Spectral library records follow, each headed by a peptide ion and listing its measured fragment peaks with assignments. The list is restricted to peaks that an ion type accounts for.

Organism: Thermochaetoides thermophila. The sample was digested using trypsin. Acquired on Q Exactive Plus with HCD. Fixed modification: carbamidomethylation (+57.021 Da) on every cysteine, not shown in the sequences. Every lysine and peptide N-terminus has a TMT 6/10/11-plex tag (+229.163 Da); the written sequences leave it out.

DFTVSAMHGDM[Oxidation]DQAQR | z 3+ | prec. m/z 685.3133
104.053	13	immonium M
110.071	88	immonium H
175.119	25	y1
230.170	28	tag ion
502.272	35	y4
505.225	34	y9-CH4SO 2+
537.224	23	y9 2+
593.312	30	b3
617.297	10	y5
645.801	12	b10 2+
663.979	68	precursor-CH4SO 3+
692.380	28	b4
700.335	25	y6-CH4SO
761.400	26	b5-H2O
776.835	11	b12 2+
779.413	45	b5
815.363	18	y7-CH4SO
822.460	17	a6
832.439	33	b6-H2O
850.450	92	b6
872.384	100	y8-CH4SO
936.382	40	y8
953.497	10	a7
981.489	68	b7
1009.441	34	y9-CH4SO
1073.438	14	y9
How sure: 99%

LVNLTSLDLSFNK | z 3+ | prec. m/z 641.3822
120.081	30	immonium F
173.128	8	int SL-CO
201.123	18	int SL
229.118	7	int LD
230.170	26	tag ion
316.149	22	int SLD
343.253	8	b1
376.275	34	y1
417.197	7	int TSLD
442.322	15	b2
473.291	9	y2-NH3
490.317	88	y2
556.364	60	b3
637.386	78	y3
669.449	53	b4
706.407	6	y4-H2O
707.392	8	y4-NH3
724.418	100	y4
752.486	11	b5-H2O
770.496	47	b5
837.502	20	y5
839.518	41	b6-H2O
857.528	37	b6
952.521	19	y6
970.612	7	b7
1085.639	65	b8
1267.746	7	b10-H2O
How sure: 99%

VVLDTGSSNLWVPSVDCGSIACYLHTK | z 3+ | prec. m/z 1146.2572
159.091	83	immonium W
230.170	12	tag ion
329.237	12	b1
376.274	19	y1
399.186	16	int PSVD
428.306	12	b2
477.323	32	y2
541.390	19	b3
614.381	50	y3
656.417	47	b4
727.463	19	y4
757.463	20	b5
769.888	12	y11 2+
814.485	24	b6
890.526	19	y5
901.517	23	b7
968.974	54	y15 2+
970.547	16	b8-H2O
988.550	21	b8
1050.558	27	y6
1102.590	84	b9
1121.594	39	y7
1187.676	11	a10
1215.674	100	b10
1234.679	14	y8
1373.760	12	a11
1378.730	14	y10
1401.753	35	b11
1500.823	32	b12
1538.760	11	y11
1936.938	18	y15
How sure: 99%

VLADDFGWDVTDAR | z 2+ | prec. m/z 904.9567
158.092	4	y1-NH3
159.091	7	immonium W
175.119	15	y1
229.129	6	y2-NH3
230.170	42	tag ion
246.155	100	y2
301.243	24	a1
329.238	38	b1
361.182	4	y3
442.322	21	b2
462.229	3	y4
513.358	12	b3
561.298	37	y5
628.386	26	b4
676.325	5	y6
743.413	46	b5
890.482	11	b6
895.948	6	precursor-H2O 2+
919.424	8	y8
947.502	20	b7
1066.493	30	y9
1105.586	4	a8
1133.581	4	b8
1181.519	17	y10
1248.608	22	b9
1296.548	7	y11
1347.679	4	b10
1367.584	11	y12
1480.668	11	y13
1563.748	5	b12
How sure: 99%